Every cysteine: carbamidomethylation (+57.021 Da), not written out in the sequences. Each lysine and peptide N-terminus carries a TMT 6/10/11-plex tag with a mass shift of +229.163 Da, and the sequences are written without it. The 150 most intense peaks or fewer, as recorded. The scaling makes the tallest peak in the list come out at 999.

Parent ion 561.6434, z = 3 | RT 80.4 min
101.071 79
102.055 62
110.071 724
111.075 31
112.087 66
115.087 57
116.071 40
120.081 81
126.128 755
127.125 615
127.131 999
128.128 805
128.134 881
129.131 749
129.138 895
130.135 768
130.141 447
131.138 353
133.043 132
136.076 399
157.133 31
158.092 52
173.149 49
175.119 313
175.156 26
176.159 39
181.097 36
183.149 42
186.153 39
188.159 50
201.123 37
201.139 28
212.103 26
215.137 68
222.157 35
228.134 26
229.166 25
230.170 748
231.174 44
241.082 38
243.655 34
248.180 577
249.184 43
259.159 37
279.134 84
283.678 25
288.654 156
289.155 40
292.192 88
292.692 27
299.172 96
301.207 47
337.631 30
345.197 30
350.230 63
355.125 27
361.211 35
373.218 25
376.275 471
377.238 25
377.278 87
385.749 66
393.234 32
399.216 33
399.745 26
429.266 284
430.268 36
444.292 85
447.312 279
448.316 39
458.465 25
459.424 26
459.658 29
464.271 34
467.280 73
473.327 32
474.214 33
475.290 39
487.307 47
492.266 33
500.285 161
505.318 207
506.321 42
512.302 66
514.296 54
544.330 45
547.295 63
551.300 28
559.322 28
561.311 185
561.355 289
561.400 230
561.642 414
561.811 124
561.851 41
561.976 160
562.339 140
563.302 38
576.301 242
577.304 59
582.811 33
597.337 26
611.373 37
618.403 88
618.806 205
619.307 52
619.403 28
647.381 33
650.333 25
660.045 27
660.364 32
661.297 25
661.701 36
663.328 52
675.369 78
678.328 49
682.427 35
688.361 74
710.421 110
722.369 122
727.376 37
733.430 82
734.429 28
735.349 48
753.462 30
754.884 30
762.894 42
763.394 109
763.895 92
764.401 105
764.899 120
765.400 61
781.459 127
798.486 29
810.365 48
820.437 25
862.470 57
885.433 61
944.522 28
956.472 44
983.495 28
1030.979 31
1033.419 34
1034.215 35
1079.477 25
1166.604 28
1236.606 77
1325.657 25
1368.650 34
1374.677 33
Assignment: MRPLAYCDAK, probability 99%
Modified residues: only the fixed ones; Elemental formula: C68[13C]8H125N17[15N]2O19S2; Calculated mass: 1681.9050 Da; Precursor mass error: +2.0 ppm; Explained intensity: 59%; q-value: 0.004; Neutral mass: 1681.908 Da; Peptide ends: one end was not made by the enzyme; Residues whose order the peaks leave open: P3-L4, C7-D8
Peak annotations: 112.09 is imm. R-NH3; 126.13 is reporter; 127.13 is reporter; 127.13 is reporter; 128.13 is reporter; 128.13 is reporter; 129.13 is reporter; 129.14 is reporter; 130.14 is reporter; 130.14 is reporter; 131.14 is reporter; 133.04 is imm. C(cam); 136.08 is imm. Y; 230.17 is intact tag; 231.17 is intact tag iso1; 259.16 is b2(2+); 299.17 is b3-NH3(2+); 361.21 is b1; 376.28 is y1; 377.28 is y1 iso1; 399.75 is b5(2+); 447.31 is y2; 448.32 is y2 iso1; 500.29 is b2-NH3; 544.33 is y3-H2O; 561.64 is precursor(3+); 561.98 is precursor(3+) iso1; 597.34 is b3-NH3; 618.81 is b8(2+); 619.31 is b8(2+) iso1; 710.42 is b4-NH3; 722.37 is y4; 781.46 is b5-NH3; 798.49 is b5; 885.43 is y5; 944.52 is b6-NH3; 956.47 is y6; 1166.60 is y8; 1236.61 is b8

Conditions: Sample origin: Mus musculus. Experimental condition: material: primary lung fibroblasts; tmt channels: control, hypoosmotic, hyperosmotic, low temperature, high temperature (duplicates) mixed in one run. Digestion: trypsin. Tandem mass spectra were obtained on Q Exactive by means of HCD fragmentation.